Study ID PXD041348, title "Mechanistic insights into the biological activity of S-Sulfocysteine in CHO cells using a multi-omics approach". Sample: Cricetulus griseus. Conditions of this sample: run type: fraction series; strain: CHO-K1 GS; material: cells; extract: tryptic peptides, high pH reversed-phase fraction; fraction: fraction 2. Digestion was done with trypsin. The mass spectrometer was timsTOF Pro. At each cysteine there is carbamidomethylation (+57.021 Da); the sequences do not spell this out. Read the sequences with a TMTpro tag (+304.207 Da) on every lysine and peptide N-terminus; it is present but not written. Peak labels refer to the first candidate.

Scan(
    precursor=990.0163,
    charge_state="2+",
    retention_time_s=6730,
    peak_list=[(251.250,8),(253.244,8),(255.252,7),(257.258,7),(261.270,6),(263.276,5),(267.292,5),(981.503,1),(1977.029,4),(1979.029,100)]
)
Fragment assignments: 1979.029 p, 981.503 p-NH3(2+)
Peptide candidates:
1. GDVNDNFQGVLQNVR, 60%
2. something else, 40%